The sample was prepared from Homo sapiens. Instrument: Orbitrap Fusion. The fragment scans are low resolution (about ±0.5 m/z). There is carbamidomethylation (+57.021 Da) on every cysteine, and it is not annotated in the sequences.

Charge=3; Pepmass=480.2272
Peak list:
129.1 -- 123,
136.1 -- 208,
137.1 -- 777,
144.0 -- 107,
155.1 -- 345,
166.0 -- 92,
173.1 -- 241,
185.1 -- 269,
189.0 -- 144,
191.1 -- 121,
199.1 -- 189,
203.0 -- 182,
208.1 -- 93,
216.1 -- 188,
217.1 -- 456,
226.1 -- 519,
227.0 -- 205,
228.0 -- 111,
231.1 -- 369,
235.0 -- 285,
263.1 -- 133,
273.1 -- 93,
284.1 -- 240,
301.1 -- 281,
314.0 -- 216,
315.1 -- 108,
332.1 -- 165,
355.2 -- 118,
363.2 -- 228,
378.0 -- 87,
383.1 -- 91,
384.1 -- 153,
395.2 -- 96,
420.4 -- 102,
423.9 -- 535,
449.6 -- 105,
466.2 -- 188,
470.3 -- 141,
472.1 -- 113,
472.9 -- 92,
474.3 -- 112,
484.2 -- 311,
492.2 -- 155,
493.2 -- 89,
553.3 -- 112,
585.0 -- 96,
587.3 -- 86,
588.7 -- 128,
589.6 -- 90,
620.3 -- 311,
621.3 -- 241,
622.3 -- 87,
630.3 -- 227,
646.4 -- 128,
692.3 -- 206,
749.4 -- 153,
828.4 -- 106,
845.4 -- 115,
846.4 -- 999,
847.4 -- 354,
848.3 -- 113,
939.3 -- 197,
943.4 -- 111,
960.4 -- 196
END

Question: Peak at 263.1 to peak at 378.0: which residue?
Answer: With a residue mass of 115.0, aspartate (D) matches the gap of 114.9.

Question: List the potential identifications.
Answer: FDDTNPEK(+8)EEAK(+8)
ID confidence: 0.99

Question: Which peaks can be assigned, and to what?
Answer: y7+ at 846.4, y1-H2O+ at 137.1, y7++ at 423.9, y2+ at 226.1, y7+ 13C at 847.4, y1+ at 155.1, y5+ at 620.3, y4+ at 484.2, a2+ at 235.0, y8+ at 960.4, y4-H2O+ at 466.2, y6+ at 749.4, b2+ at 263.1, y10++ at 588.7, y11++ at 646.4, y3+ at 355.2, precursor-H2O+++ at 474.3, y2-H2O+ at 208.1, b3+ at 378.0

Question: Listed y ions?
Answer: y1, y2, y3, y4, y5, y6, y7, y8, y10 and y11.